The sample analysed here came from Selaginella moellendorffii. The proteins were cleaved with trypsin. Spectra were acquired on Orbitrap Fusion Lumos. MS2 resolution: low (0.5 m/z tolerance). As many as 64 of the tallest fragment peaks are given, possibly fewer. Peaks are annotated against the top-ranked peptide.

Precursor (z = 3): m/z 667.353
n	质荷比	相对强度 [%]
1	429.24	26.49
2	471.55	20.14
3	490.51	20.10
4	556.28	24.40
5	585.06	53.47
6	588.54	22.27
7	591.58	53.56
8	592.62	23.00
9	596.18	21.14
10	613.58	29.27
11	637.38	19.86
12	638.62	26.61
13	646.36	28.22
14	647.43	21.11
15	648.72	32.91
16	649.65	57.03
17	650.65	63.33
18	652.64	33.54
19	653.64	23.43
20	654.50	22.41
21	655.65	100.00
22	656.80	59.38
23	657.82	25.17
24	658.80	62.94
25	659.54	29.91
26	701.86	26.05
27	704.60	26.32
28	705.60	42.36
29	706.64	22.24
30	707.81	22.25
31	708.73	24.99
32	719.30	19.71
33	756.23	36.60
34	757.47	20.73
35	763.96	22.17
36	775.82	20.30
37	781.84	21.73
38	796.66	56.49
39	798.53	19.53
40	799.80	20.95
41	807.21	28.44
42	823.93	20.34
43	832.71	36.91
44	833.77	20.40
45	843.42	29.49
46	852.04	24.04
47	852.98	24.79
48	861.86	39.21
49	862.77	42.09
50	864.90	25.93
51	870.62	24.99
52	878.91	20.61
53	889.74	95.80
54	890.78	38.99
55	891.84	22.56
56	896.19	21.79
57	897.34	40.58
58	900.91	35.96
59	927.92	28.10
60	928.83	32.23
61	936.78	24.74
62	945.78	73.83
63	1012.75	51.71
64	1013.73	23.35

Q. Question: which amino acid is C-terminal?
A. Lysine, written K.

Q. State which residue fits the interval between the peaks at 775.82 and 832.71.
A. Taking the difference yields 56.89, in agreement with glycine (G), residue mass 57.02.

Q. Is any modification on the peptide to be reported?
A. None.

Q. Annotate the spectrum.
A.
y4 490.51
y5 +T 591.58
y6 +L 704.60
y7 +A 775.82
y8 +G 832.71
y9 +G 889.74
y19(2+) 936.78
b11 1012.75
b13(2+) +VG 585.06
b14(2+) +G 613.58
b16(2+) +AL 705.60
b17(2+) +T 756.23
b20(2+) or y19-H2O(2+) 927.92
y5 13C 592.62
y8 13C 833.77
y9 13C 890.78
b11 13C 1013.73

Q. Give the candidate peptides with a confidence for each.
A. AGDPVTADDLGVGGALTVLMK
Match probability: 99%
Other candidates: none

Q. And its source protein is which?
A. formate--tetrahydrofolate ligase (SELMODRAFT_437826, D8QR88), residues 312 to 332; it is shared, with other genes numbering 1.

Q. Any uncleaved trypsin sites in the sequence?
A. No missed cleavages.